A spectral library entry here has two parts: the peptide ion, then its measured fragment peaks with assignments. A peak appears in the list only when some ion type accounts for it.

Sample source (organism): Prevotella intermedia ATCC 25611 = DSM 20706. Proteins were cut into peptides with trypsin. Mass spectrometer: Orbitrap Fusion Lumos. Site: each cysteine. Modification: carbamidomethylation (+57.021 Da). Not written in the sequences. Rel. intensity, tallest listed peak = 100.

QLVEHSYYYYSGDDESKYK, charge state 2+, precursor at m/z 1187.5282
110.07 31 = imm. H
129.10 66 = y1-H2O+
136.08 14 = imm. Y
214.15 26 = a2+
216.13 42 = internal-SK
224.14 18 = b2-H2O+
242.15 33 = b2+
310.18 37 = y2+
341.22 26 = b3+
438.27 20 = y3+
452.25 27 = b4-H2O+
525.30 35 = y4+
590.29 42 = b5-NH3+
607.32 20 = b5+
654.35 33 = y5+
677.33 39 = b6-NH3+
694.35 18 = b6+
769.37 28 = y6+
839.40 21 = b7-H2O+
840.39 24 = b7-NH3+
941.42 25 = y8+
952.90 16 = y15++
1003.46 25 = b8-NH3+
1020.48 21 = b8+
1028.45 45 = y9+
1166.52 34 = b9-NH3+
1178.52 31 = p-H2O++
1179.02 100 = p-NH3++
1191.52 47 = y10+
1354.58 53 = y11+
1517.64 40 = y12+
1680.71 31 = y13+
1703.69 15 = b14-NH3+
1767.74 44 = y14+
1904.79 18 = y15+
Probability correct: 99%

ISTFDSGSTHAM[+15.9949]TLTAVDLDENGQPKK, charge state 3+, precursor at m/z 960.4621
120.08 15 = imm. F
129.10 15 = y1-H2O+
173.13 32 = a2+
183.11 22 = b2-H2O+
201.12 39 = b2+
226.15 51 = internal-PK
284.16 58 = b3-H2O+
364.15 14 = internal-TFD
372.26 95 = y3+
451.18 14 = internal-STFD
557.34 15 = y5+
667.79 12 = b13-H2O++
671.38 24 = y6+
800.43 42 = y7+
915.45 56 = y8+
1028.54 49 = y9+
1126.56 20 = y22-CH4SO++
1143.56 100 = y10+
1158.56 23 = y22++
1184.07 16 = y23-CH4SO++
1216.07 27 = y23++
1242.63 53 = y11+
1257.61 11 = y24-CH4SO++
1289.60 16 = y24++
1290.11 33 = y24++ isotope
1308.13 13 = y25-CH4SO++
1313.67 48 = y12+
1340.13 14 = y25++
1383.65 13 = y26++
1384.15 24 = y26++ isotope
1414.72 59 = y13+
1527.80 14 = y14+
1628.84 14 = y15+
Probability correct: 99%

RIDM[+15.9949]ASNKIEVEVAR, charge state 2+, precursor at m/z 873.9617
157.11 1 = y1-H2O+
175.12 4 = y1+
242.20 2 = a2+
345.22 3 = y3+
357.22 3 = a3+
368.19 1 = b3-NH3+
385.22 10 = b3+
573.34 4 = y5+
804.36 1 = b7+
815.46 1 = y7+
841.96 100 = p-CH4SO++
864.96 4 = p-H2O++
865.45 10 = p-NH3++
943.56 1 = y8+
1110.59 2 = b10-CH4SO+
1144.63 1 = y10+
1174.58 1 = b10+
1215.67 2 = y11+
1298.70 6 = y12-CH4SO+
1338.70 2 = b12-CH4SO+
1362.70 2 = y12+
1508.81 1 = b14-CH4SO+
1526.82 1 = y14-CH4SO+
Probability correct: 99%